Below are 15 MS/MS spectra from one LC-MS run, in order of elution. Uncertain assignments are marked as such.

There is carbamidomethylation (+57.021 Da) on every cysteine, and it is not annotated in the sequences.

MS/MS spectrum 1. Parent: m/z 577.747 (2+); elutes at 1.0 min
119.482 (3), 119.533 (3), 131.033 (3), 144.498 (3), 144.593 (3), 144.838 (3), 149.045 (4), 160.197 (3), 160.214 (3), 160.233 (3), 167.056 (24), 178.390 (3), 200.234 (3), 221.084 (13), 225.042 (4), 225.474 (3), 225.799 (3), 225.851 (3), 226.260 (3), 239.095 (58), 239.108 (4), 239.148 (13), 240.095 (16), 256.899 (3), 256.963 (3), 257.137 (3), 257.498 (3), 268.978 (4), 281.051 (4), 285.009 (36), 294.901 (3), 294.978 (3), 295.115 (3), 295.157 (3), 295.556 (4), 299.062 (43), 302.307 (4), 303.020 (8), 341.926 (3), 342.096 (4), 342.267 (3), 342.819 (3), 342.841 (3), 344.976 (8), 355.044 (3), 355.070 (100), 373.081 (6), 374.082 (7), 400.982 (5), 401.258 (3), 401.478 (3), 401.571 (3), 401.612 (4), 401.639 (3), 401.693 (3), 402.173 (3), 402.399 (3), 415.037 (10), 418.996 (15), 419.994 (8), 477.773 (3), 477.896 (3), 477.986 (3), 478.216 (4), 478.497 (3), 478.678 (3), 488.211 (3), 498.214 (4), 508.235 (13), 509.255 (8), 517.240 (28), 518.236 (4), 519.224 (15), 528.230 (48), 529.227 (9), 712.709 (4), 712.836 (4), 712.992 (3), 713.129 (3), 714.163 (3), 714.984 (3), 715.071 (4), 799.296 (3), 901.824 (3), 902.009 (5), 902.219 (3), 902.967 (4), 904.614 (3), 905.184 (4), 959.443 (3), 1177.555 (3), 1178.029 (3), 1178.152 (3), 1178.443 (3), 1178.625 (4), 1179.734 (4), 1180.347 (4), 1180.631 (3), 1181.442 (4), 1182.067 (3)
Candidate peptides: none found

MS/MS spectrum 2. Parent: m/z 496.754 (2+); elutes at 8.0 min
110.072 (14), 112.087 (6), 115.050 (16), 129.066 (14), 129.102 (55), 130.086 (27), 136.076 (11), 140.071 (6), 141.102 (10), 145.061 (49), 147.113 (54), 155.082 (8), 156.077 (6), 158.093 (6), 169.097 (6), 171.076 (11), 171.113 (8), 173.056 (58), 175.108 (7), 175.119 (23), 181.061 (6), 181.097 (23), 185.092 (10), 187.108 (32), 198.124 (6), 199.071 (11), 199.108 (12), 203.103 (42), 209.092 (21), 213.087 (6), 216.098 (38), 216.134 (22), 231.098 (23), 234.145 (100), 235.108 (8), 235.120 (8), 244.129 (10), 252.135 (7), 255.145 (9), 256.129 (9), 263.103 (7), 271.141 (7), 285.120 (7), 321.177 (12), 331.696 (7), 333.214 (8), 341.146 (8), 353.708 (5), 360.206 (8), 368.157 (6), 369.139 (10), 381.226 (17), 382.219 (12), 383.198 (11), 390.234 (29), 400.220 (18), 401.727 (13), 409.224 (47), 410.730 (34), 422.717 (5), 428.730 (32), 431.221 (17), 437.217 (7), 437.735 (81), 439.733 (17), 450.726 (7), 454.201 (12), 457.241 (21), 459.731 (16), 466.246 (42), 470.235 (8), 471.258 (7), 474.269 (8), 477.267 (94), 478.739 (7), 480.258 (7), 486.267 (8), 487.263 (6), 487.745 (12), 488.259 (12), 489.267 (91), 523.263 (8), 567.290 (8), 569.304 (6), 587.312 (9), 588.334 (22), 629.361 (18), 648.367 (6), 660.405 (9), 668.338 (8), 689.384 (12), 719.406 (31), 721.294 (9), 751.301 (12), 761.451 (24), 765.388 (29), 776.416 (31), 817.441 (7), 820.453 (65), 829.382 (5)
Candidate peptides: no reliable match

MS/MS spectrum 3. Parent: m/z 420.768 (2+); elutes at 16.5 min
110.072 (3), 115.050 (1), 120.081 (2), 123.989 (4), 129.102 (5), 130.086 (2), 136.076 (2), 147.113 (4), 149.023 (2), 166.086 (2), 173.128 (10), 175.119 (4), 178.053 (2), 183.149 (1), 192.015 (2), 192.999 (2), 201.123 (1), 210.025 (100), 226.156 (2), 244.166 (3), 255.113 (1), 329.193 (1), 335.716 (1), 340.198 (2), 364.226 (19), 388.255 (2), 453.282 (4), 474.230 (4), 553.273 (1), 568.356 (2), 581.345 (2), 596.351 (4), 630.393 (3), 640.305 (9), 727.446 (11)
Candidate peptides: no reliable match

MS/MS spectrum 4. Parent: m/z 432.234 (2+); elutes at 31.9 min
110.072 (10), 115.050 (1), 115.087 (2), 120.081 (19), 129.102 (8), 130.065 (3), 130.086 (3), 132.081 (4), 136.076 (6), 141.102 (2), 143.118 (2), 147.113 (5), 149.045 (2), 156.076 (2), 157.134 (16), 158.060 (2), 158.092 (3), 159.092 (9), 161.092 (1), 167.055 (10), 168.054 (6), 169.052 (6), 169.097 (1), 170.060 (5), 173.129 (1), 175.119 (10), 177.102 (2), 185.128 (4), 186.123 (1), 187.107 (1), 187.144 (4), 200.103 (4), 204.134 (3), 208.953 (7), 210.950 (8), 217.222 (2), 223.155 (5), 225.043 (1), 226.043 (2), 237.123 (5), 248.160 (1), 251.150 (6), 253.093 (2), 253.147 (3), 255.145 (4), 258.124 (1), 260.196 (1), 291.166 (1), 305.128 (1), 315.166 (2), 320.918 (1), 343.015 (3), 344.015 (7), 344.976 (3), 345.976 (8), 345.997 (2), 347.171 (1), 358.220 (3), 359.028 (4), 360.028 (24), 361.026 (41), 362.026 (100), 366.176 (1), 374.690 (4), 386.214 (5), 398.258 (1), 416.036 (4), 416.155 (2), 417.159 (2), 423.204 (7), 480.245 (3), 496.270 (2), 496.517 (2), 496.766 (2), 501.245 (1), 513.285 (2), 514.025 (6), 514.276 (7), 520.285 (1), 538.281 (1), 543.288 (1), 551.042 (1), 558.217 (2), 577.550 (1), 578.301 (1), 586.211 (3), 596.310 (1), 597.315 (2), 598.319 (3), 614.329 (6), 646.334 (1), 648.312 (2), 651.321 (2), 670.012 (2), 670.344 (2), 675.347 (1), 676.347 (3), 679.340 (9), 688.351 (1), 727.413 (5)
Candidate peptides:
1. AIAQFEGK, 55%
Assigned peaks:
- 120.081: immonium F
- 129.102: y1-H2O
- 130.086: y1-NH3
- 147.113: y1
- 157.134: a2
- 185.128: b2
- 186.123: y2-H2O
- 187.107: y2-NH3
- 204.134: y2
- 315.166: y3-H2O
- 480.245: y4
- 513.285: b5-H2O
- 679.340: y6

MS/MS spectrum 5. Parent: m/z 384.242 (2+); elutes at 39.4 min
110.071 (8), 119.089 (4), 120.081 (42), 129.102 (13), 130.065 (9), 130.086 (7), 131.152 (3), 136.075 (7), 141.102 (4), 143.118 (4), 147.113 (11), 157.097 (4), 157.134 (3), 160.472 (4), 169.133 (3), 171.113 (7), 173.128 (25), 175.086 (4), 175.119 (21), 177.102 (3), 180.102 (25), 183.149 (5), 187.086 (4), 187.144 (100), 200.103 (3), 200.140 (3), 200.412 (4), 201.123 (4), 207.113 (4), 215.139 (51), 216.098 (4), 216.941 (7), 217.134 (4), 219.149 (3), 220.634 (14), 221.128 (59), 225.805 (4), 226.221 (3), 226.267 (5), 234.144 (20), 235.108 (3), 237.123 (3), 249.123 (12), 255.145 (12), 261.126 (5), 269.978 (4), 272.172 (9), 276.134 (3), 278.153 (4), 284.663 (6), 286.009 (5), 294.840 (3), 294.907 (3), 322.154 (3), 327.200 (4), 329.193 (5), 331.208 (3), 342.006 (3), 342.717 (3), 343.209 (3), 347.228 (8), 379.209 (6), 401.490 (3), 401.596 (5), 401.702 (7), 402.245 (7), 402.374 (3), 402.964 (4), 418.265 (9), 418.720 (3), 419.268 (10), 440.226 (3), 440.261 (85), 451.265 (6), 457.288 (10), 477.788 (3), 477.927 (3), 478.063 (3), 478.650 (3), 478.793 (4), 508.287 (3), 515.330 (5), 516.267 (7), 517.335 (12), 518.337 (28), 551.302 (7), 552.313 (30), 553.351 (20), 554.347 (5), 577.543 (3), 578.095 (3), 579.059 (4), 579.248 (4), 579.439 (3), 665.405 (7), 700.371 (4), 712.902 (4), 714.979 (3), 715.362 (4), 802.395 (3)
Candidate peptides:
1. TLLPAPR, 70%
Assigned peaks:
- 175.119: y1
- 187.144: a2
- 215.139: b2
- 220.634: y4++
- 255.145: y2-NH3
- 272.172: y2
- 343.209: y3
- 440.261: y4
- 553.351: y5
Probably mixed in: TVFSAQHGFR (3+), giving b2 201.123, y3 379.209, y4 516.267, y6 715.362, y7 802.395

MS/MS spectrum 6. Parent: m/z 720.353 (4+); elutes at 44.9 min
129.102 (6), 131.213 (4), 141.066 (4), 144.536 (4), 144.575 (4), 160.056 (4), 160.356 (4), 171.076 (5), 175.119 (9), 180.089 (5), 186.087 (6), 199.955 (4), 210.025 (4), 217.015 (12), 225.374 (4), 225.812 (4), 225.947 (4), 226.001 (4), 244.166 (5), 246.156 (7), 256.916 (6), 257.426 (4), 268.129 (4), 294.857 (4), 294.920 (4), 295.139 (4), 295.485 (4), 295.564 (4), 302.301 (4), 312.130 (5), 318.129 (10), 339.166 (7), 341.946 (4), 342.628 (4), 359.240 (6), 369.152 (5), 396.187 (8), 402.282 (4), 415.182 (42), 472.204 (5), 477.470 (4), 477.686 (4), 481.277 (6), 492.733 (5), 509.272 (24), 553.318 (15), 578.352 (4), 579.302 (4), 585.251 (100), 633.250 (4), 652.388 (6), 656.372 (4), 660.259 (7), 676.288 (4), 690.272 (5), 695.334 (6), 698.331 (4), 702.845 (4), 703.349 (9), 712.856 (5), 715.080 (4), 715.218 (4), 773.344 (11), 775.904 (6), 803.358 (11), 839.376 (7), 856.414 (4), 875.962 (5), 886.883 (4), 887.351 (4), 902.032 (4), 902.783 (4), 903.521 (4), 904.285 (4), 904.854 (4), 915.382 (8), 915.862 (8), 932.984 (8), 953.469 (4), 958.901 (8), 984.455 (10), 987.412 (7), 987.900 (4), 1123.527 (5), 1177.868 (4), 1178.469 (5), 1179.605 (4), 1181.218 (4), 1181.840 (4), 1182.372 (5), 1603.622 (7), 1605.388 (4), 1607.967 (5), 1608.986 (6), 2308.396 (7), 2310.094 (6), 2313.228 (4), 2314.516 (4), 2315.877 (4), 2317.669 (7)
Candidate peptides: no peptide assigned

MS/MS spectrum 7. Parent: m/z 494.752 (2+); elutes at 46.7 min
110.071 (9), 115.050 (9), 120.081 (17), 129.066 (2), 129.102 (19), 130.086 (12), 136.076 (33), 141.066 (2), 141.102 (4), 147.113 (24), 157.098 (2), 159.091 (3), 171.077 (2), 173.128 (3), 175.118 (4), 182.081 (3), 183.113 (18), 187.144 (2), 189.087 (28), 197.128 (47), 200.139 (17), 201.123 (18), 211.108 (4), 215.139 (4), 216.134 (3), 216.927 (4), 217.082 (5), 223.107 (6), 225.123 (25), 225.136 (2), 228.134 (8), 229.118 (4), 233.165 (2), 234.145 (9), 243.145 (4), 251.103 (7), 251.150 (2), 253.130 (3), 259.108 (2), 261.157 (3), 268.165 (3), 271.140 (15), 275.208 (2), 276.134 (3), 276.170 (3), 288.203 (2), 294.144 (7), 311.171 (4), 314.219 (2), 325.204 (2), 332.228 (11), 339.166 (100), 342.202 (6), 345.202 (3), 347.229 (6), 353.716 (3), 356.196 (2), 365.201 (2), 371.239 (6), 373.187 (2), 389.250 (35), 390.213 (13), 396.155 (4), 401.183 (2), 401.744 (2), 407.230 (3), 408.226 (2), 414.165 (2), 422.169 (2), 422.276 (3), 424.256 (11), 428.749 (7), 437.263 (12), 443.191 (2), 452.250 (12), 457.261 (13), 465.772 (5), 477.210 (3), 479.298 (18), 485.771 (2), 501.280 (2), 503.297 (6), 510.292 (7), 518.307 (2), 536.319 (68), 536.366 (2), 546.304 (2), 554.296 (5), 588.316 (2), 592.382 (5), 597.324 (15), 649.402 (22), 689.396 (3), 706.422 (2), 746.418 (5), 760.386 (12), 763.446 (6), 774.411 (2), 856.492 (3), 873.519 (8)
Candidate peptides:
1. EVYSYLSK, 95%
Assigned peaks:
- 129.102: y1-H2O
- 130.086: y1-NH3
- 136.076: immonium Y
- 147.113: y1
- 201.123: a2
- 211.108: b2-H2O
- 216.134: y2-H2O
- 229.118: b2
- 234.145: y2
- 347.229: y3
- 510.292: y4
- 597.324: y5
- 760.386: y6

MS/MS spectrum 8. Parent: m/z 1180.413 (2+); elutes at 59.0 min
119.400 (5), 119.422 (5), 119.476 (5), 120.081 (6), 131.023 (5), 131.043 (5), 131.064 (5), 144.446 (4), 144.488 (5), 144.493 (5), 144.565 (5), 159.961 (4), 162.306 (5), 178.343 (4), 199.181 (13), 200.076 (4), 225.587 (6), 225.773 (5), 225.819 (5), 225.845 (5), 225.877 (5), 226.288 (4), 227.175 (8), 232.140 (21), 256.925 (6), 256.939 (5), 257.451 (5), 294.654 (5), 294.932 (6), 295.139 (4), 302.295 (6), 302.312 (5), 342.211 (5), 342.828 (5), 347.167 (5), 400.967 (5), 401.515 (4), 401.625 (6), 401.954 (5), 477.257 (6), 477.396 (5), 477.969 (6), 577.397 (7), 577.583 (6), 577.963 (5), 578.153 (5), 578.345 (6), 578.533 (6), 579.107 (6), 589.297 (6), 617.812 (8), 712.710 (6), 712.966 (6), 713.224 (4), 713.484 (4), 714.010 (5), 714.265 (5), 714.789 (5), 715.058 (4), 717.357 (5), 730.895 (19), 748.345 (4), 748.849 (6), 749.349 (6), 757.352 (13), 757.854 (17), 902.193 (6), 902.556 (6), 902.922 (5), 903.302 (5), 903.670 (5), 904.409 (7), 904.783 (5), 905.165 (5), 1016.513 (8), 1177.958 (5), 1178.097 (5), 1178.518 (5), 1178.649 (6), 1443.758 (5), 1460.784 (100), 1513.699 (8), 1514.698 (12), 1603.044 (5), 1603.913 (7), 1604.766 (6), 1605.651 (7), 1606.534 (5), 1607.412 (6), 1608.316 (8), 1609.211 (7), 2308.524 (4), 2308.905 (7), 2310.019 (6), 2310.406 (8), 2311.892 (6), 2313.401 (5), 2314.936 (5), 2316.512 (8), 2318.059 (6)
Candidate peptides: none found

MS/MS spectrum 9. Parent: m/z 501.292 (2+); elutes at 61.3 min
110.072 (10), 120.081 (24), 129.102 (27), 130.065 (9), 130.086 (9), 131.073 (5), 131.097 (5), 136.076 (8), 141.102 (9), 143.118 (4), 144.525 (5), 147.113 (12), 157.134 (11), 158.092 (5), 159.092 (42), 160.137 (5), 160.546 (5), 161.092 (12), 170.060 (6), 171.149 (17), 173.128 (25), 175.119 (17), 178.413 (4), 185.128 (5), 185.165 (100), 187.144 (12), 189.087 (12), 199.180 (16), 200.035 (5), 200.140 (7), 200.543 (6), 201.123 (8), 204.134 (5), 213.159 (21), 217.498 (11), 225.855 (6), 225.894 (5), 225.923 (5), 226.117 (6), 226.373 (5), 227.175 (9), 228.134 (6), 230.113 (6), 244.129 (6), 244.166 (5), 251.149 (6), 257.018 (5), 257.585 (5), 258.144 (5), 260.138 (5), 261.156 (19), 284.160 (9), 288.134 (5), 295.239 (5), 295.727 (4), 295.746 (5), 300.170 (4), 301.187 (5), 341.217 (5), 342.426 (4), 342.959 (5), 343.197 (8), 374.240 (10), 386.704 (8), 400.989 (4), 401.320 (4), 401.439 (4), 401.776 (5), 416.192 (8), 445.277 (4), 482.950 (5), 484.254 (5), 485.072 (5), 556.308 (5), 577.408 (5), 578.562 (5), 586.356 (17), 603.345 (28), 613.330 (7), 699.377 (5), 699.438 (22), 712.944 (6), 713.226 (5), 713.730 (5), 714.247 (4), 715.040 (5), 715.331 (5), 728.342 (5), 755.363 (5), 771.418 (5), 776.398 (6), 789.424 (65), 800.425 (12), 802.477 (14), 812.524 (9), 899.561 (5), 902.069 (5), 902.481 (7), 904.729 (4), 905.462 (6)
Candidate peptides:
1. VIWTGALNK, 95%
Assigned peaks:
- 129.102: y1-H2O
- 130.086: y1-NH3
- 147.113: y1
- 159.092: immonium W
- 185.165: a2
- 213.159: b2
- 230.113: TGA internal
- 244.129: y2-NH3
- 261.156: y2
- 343.197: TGAL internal
- 374.240: y3
- 386.704: y7-NH3++
- 416.192: WTGA internal
- 445.277: y4
- 603.345: y6
- 771.418: y7-H2O
- 789.424: y7

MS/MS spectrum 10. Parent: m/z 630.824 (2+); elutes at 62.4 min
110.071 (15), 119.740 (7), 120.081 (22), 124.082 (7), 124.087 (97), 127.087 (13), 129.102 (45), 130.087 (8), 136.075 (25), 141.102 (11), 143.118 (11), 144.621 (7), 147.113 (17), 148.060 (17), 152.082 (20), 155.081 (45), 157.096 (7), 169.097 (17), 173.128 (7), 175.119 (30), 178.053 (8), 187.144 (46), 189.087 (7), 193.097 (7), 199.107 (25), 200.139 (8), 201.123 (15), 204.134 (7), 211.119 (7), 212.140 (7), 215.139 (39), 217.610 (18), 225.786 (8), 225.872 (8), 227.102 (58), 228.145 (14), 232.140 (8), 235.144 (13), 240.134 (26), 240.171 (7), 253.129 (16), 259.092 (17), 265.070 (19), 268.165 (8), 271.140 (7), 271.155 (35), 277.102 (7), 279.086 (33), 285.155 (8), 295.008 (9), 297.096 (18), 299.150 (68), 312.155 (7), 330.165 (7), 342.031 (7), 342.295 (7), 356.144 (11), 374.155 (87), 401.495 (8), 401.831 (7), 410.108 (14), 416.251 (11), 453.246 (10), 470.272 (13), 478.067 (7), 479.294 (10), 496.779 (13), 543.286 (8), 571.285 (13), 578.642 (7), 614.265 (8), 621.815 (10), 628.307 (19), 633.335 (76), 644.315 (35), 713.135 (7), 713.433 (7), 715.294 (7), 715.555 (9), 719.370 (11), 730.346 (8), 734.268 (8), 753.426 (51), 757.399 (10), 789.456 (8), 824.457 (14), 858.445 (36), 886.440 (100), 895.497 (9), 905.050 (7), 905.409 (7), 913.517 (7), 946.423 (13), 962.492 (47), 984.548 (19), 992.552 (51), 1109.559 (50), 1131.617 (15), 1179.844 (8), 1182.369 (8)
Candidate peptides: not identified

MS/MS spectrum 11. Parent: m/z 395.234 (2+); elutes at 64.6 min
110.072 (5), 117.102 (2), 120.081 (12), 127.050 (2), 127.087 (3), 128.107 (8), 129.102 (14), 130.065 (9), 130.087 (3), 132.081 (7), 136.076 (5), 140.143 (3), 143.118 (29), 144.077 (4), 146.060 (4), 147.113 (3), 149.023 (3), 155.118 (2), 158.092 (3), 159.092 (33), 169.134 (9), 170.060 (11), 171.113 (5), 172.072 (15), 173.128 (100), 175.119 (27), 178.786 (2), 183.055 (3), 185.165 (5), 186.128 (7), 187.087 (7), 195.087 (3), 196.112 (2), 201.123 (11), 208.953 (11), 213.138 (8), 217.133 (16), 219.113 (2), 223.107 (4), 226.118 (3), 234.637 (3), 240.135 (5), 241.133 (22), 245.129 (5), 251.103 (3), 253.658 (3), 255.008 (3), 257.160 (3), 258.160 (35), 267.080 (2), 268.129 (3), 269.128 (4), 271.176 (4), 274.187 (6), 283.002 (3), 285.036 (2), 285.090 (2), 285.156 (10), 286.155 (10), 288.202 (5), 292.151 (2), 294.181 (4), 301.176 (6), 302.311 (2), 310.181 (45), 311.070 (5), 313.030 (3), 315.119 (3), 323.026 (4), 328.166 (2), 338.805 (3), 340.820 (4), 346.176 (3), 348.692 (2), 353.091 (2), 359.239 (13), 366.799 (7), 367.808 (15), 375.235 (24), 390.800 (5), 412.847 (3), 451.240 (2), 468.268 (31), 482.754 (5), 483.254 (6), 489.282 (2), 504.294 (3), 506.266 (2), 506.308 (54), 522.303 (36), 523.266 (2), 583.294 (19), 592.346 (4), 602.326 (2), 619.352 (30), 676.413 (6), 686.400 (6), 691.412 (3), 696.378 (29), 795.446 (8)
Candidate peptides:
1. GLPFTVR, 85%
Assigned peaks:
- 120.081: immonium F
- 143.118: a2
- 158.092: y1-NH3
- 171.113: b2
- 175.119: y1
- 257.160: y2-NH3
- 274.187: y2
- 301.176: y5-H2O++
- 310.181: y5++
- 328.166: PFT-H2O internal
- 346.176: PFT internal
- 375.235: y3
- 504.294: y4-H2O
- 522.303: y4
- 602.326: y5-NH3
- 619.352: y5
Probably mixed in: TVWVLDGHVR (3+), giving b2 201.123, y4 468.268, y5 583.294, y6 696.378, y7 795.446

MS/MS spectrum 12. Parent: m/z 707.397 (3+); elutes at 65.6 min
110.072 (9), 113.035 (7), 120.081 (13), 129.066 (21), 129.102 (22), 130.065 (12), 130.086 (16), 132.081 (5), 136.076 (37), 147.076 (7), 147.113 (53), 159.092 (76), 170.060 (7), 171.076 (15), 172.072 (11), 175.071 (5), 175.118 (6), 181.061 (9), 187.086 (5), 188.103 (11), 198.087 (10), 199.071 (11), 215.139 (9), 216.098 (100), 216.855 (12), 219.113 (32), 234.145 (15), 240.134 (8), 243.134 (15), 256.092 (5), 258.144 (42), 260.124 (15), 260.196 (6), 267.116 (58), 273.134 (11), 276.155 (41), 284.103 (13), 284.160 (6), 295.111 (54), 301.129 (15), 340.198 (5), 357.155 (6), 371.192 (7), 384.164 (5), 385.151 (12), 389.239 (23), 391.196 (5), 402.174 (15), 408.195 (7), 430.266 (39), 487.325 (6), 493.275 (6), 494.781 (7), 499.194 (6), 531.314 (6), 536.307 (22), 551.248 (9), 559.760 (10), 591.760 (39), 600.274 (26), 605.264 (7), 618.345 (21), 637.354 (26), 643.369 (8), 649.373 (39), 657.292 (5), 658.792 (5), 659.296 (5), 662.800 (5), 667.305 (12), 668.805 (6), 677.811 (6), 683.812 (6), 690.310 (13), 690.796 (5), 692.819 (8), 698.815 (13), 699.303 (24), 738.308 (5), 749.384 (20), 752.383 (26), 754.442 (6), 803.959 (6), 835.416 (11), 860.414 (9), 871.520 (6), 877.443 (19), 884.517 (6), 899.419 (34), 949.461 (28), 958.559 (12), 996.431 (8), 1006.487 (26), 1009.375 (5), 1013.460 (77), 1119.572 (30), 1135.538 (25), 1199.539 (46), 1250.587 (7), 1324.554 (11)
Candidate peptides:
1. SSPK(gg)TILSPHSAVVDGGIIK, 55%
Assigned peaks:
- 110.072: immonium H
- 129.102: y1-H2O
- 130.086: y1-NH3
- 147.076: a2
- 147.113: y1
- 175.071: b2
- 260.196: y2
- 487.325: y5
- 649.373: y18+++
- 803.959: y16++
- 871.520: y9
- 958.559: y10
Probably mixed in: TNWNM(ox)DTFIEK (2+), giving b2 216.098, y2 276.155, y3 389.239, b3 402.174, y4 536.307, y5 637.354, y6 752.383, y7 899.419, y8 1013.460, y9 1199.539

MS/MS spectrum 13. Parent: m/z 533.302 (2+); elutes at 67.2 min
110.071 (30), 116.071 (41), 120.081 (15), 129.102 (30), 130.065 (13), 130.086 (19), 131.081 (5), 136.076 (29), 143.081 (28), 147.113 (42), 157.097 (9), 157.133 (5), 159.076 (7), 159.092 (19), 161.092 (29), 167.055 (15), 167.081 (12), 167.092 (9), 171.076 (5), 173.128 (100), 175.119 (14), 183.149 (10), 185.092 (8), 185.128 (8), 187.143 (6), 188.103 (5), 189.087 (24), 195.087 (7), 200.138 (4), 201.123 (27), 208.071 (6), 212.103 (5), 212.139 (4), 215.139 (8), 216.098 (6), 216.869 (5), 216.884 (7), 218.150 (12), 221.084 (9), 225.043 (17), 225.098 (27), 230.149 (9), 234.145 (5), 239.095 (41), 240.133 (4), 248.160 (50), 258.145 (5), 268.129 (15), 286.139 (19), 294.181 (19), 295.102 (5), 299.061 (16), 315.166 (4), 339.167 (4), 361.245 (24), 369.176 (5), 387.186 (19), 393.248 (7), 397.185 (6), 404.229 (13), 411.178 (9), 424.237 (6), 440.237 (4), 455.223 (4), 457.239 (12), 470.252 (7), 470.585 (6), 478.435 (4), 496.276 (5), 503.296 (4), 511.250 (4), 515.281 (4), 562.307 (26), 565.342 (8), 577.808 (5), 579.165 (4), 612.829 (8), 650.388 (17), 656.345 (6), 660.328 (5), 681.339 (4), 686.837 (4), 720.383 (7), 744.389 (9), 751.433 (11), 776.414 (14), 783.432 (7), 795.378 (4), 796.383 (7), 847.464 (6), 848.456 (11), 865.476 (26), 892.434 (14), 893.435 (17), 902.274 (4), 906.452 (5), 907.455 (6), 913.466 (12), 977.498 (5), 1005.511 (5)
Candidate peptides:
1. SLNTGSLVFK, 90%
Assigned peaks:
- 120.081: immonium F
- 129.102: y1-H2O
- 130.086: y1-NH3
- 147.113: y1
- 173.128: a2
- 201.123: b2
- 240.133: GSL-H2O internal
- 258.145: GSL internal
- 294.181: y2
- 315.166: b3
- 393.248: y3
- 424.237: y8-H2O++
- 455.223: b5-H2O
- 650.388: y6
- 751.433: y7
- 847.464: y8-H2O
- 848.456: y8-NH3
- 865.476: y8

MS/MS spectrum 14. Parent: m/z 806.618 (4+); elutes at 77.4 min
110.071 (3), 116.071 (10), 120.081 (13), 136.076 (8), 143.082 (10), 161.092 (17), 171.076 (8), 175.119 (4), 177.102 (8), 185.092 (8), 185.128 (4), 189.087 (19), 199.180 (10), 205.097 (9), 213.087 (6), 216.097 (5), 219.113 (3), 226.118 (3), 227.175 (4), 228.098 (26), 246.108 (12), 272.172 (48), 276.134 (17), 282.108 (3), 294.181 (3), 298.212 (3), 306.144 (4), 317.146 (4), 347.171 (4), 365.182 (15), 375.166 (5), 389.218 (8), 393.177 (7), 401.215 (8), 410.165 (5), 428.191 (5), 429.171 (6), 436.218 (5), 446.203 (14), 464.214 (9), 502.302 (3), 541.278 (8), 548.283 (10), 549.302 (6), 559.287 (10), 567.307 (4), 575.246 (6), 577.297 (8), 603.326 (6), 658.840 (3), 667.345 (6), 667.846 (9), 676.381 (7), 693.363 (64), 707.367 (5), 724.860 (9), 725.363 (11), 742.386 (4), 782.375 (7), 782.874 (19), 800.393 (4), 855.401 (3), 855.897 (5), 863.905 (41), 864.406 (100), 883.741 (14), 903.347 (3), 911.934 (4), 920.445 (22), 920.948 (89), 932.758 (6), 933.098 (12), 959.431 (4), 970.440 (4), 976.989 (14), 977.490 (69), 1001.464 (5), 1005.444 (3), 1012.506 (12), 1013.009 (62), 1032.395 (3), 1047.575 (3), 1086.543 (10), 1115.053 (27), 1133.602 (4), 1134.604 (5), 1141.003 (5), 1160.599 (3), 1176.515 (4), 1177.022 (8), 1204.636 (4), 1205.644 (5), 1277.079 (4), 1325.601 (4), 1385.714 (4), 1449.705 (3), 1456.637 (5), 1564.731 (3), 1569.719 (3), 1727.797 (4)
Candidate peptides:
1. DPSQFPSLAAAESHCSSHAK(gg)SGDLGYFSR, 90%
Assigned peaks:
- 110.071: immonium H
- 120.081: immonium F
- 136.076: immonium Y
- 175.119: y1
- 185.092: a2
- 213.087: b2
- 282.108: b3-H2O
- 306.144: y5-H2O++
- 410.165: b4-H2O
- 575.246: b5
- 725.363: y6-NH3
- 742.386: y6
- 883.741: y24+++
- 932.758: y25+++
- 933.098: y25+++ iso1
- 1001.464: y9
- 1005.444: y17++
- 1141.003: y20++
- 1176.515: y21++
- 1177.022: y21++ iso1

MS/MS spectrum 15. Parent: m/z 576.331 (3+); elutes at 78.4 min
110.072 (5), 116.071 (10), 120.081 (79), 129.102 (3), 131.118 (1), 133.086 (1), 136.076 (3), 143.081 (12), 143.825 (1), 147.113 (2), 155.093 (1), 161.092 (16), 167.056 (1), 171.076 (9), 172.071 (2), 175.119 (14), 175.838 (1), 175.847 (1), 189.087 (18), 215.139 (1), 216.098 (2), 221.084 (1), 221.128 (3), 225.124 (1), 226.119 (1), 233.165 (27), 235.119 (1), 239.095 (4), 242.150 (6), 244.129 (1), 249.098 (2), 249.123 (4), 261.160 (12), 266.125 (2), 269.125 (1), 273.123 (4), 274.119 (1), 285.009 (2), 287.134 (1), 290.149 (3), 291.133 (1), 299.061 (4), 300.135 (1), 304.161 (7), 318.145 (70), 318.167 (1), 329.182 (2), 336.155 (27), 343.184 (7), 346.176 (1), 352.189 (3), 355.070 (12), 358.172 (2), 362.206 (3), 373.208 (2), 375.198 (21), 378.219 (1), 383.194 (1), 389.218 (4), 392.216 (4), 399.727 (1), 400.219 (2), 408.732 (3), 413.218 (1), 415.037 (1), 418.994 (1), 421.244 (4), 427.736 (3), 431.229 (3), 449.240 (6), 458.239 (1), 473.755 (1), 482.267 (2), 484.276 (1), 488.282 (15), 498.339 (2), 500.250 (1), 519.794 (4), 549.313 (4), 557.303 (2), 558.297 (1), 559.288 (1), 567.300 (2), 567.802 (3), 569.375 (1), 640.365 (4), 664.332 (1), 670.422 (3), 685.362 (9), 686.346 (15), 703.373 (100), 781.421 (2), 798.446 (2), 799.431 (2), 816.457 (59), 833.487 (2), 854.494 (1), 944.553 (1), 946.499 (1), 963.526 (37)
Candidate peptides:
1. HQAVLPHALALPAFNK, 45%
Assigned peaks:
- 110.072: immonium H
- 120.081: immonium F
- 129.102: y1-H2O
- 147.113: y1
- 244.129: y2-NH3
- 249.098: b2-NH3
- 266.125: b2
- 392.216: b7++
- 427.736: b8++
- 484.276: b9++
- 519.794: b10++
- 549.313: b5
- 559.288: y5-NH3
- 944.553: y9
Probably mixed in: STFLQSIAER (2+), giving y1 175.119, b2 189.087, y2 304.161, b3 336.155, y3 375.198, b4 449.240, y4 488.282, b6 664.332, y6 703.373, y7 816.457, y8 963.526

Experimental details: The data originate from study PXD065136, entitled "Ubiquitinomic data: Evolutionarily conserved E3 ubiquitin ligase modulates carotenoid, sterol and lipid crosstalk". Organism: Phaffia rhodozyma. Digestion of the proteins employed trypsin. Note that the data were acquired on Q Exactive HF-X with HCD fragmentation.